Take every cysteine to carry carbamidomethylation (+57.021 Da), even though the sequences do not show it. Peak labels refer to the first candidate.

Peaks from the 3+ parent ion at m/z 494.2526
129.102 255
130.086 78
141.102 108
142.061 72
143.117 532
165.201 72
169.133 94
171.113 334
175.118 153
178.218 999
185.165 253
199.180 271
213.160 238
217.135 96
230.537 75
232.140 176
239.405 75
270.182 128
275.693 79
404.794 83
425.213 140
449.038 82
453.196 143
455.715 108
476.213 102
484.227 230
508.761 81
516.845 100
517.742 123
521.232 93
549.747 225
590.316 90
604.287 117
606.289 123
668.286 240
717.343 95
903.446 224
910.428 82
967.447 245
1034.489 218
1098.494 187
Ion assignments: 143.117: a2; 171.113: b2; 175.118: y1; 270.182: b3; 453.196: y3; 455.715: y6^2+; 484.227: y7^2+; 549.747: y8^2+; 604.287: y5-CH4SO; 606.289: y9^2+; 668.286: y5; 903.446: y7-CH4SO; 910.428: y6; 967.447: y7; 1034.489: y8-CH4SO; 1098.494: y8
Ranked matches: {"AVVLMGK[GG]NTMM[Oxidation]R": "55%", "AVVLMGK[GG]NTM[Oxidation]MR": "45%"}
Positional isomers that this scan does not fully resolve.
From protein: Large ribosomal subunit protein uL10 (RPLP0, P05388)
Location: 51-62
Protein's organism: Homo sapiens
Measured neutral mass: 1479.736 Da

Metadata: The analysed material came from Homo sapiens. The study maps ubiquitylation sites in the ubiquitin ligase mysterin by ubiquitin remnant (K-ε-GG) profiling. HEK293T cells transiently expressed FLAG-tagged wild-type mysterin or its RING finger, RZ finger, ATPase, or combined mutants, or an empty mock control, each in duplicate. The protease used was trypsin. For these measurements the instrument was Orbitrap Fusion Lumos and fragmentation was done by HCD.